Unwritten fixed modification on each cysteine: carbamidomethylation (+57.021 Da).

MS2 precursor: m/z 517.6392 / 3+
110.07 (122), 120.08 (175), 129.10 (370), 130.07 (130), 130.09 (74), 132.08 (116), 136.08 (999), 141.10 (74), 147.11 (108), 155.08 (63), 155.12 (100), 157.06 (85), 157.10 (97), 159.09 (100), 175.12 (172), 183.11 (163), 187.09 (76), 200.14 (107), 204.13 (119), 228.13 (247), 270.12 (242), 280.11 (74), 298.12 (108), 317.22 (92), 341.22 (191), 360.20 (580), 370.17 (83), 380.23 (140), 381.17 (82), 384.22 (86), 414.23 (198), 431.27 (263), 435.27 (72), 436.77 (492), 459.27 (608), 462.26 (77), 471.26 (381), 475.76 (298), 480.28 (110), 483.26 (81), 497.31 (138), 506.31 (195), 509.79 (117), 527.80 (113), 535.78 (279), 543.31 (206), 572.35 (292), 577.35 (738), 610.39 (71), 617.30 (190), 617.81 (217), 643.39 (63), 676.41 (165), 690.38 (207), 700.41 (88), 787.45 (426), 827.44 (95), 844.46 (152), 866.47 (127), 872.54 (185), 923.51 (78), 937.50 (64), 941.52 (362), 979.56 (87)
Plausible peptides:
#1 GVINILPGSGALVGQR: confident, 99%
PTMs: none
Elemental formula: C68H119N21O20
Calculated mass: 1549.8940 Da
Precursor mass error: +1.1 ppm
Explained intensity: 40%
Cleavages seen: 12 of 15
Observed mass: 1549.896 Da
Stretches of unproven order: G1-V2, I3-N4, G14-Q15
Fragment ions:
110.07 122 ?
120.08 175 ?
129.10 370 a2
130.07 130 ?
130.09 74 ?
132.08 116 ?
136.08 999 ?
141.10 74 ?
147.11 108 ?
155.08 63 ?
155.12 100 ?
157.06 85 ?
157.10 97 b2
159.09 100 ?
175.12 172 y1
183.11 163 ?
187.09 76 ?
200.14 107 ?
204.13 119 ?
228.13 247 ?
270.12 242 ?
280.11 74 ?
298.12 108 ?
317.22 92 ?
341.22 191 int(INI)
360.20 580 y3
370.17 83 int(PGSGA)
380.23 140 ?
381.17 82 ?
384.22 86 b4
414.23 198 y9-NH3 2+
431.27 263 ?
435.27 72 ?
436.77 492 ?
459.27 608 y4
462.26 77 y10-H2O 2+
471.26 381 y10 2+
475.76 298 ?
480.28 110 b5-NH3
483.26 81 int(PGSGAL)
497.31 138 b5
506.31 195 ?
509.79 117 ?
527.80 113 y11 2+
535.78 279 ?
543.31 206 ?
572.35 292 y5
577.35 738 ?
610.39 71 b6
617.30 190 ?
617.81 217 ?
643.39 63 y6
676.41 165 ?
690.38 207 ?
700.41 88 y7
787.45 426 y8
827.44 95 y9-NH3
844.46 152 y9
866.47 127 ?
872.54 185 ?
923.51 78 y10-H2O
937.50 64 ?
941.52 362 y10
979.56 87 b11

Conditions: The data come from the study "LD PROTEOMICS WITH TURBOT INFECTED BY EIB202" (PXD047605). Sampled organism(s): Scophthalmus maximus. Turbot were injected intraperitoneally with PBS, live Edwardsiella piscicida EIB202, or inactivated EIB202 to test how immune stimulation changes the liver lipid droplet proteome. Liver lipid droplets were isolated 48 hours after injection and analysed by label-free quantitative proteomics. Proteins were subjected to digestion with trypsin. Fragmentation: HCD; instrument: Q Exactive HF.